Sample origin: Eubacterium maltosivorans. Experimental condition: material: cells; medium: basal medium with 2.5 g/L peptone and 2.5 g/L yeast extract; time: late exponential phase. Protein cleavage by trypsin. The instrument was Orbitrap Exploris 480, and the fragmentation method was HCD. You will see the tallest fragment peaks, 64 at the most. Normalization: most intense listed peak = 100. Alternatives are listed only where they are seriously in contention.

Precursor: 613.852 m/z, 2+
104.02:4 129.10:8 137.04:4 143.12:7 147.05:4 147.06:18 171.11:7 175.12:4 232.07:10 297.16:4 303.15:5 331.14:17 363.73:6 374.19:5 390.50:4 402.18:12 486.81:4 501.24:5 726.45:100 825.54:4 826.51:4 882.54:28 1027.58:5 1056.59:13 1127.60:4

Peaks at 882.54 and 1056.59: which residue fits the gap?
Gap 174.05: cysteine (C) with propionamide, residue mass 174.05.

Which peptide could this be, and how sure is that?
- VAC[Propionamide]GVPIEIVR (fairly confident)

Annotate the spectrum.
y(6)	726.45
y(8)	882.54
int(C[Propionamide]GV)	331.14
y(9)	1056.59
b(4)	402.18
int(C[Propionamide]G)	232.07
a(2)	143.12
b(2)	171.11
y(6)²⁺	363.73
b(5)	501.24
a(4)	374.19
y(1)	175.12

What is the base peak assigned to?
What appears at m/z 726.45 is y(6), namely the last 6 residues (PIEIVR), charge 1+.